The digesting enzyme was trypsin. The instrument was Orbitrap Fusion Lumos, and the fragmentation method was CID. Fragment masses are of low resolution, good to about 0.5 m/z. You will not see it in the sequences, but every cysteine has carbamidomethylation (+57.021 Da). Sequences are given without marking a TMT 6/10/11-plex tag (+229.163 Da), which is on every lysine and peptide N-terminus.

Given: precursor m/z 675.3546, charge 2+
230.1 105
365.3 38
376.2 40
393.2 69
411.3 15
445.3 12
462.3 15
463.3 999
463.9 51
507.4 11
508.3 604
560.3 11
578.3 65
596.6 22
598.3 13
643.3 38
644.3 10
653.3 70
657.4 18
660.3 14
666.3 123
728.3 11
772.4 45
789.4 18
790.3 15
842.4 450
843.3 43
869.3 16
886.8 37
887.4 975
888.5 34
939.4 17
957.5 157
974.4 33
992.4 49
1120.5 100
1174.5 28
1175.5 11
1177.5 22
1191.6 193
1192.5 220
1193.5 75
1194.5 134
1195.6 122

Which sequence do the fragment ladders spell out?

With a charge of 2+, the precursor at m/z 675.3546 amounts to 1348.695 Da as a neutral molecule.

y series, read from the C-terminus, beginning at water plus a proton (19.018):
y1 376.2: +357.2 = K(+229.16)
y2 463.3: +87.1 = S
y3 578.3: +115.0 = D
y5 842.4: +264.1 = a mass that would fit T + Y
y6 957.5: +115.1 = D
Last y -> MH+ (whole peptide): 392.2 = Y with the terminal +229.16

b series, N-terminal residue first, counted from a proton (1.007):
b1 393.2: +392.2 = Y with the terminal +229.16
b2 508.3: +115.1 = D
b4 772.4: +264.1 = a mass that would fit T + Y
b5 887.4: +115.0 = D
b6 974.4: +87.0 = S
Subtract the last b ion from the whole peptide (MH+, less water): 357.3 = K(+229.16)

That gives YD<264.1>DSK; these steps do not settle the rest.

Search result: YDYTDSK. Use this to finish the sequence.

Gap 264.1 -> YT (264.111)
Whole peptide: calculated 1348.692 Da, measured 1348.695.

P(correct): 99%
Peak assignments: 365.3: a1; 376.2: y1; 393.2: b1; 463.3: y2; 508.3: b2; 578.3: y3; 643.3: a3; 653.3: b3-H2O; 666.3: precursor-H2O++; 772.4: b4; 842.4: y5; 843.3: y5 isotope; 869.3: b5-H2O; 887.4: b5; 888.5: b5 isotope; 939.4: y6-H2O; 957.5: y6; 974.4: b6